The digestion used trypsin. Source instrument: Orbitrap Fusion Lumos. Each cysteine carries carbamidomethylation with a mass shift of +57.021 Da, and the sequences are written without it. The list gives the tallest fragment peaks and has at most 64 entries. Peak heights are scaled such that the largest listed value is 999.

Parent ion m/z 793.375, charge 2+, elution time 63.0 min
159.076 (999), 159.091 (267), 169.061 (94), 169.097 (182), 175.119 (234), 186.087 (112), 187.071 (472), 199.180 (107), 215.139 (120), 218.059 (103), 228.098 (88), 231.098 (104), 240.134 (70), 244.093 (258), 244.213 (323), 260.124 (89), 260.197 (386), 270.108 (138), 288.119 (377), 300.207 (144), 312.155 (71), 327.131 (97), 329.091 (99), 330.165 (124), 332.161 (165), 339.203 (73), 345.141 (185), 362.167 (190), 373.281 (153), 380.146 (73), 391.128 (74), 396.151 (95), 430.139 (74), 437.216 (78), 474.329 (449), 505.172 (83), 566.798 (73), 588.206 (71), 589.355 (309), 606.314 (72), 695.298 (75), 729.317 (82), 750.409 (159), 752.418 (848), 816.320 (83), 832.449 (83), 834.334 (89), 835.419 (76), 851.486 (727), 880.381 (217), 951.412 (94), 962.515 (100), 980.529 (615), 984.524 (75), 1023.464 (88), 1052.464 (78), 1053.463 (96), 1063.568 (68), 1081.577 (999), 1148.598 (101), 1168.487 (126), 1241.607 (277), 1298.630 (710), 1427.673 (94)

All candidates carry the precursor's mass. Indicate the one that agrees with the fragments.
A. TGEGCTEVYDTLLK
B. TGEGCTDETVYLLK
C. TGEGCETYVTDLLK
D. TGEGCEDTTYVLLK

TGEGCTEVYDTLLK, candidate A. How many b and y ions match? 16 for A, 11 for B, 12 for C and 10 for D.

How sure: 99%
Peaks accounted for: 159.076 -> b2 | 169.061 -> int(GE-H2O) | 187.071 -> int(GE) | 215.139 -> int(TL) | 218.059 -> int(GC) | 231.098 -> int(TE) | 244.093 -> int(GEG) | 260.124 -> a3 | 260.197 -> y2 | 270.108 -> b3-H2O | 288.119 -> b3 | 312.155 -> int(TEV-H2O) | 327.131 -> b4-H2O | 330.165 -> int(TEV) | 345.141 -> b4 | 373.281 -> y3 | 380.146 -> int(YDT) | 391.128 -> int(CTE) | 474.329 -> y4 | 505.172 -> b5 | 588.206 -> b6-H2O | 589.355 -> y5 | 752.418 -> y6 | 816.320 -> b8-H2O | 834.334 -> b8 | 851.486 -> y7 | 962.515 -> y8-H2O | 980.529 -> y8 | 1063.568 -> y9-H2O | 1081.577 -> y9 | 1241.607 -> y10 | 1298.630 -> y11 | 1427.673 -> y12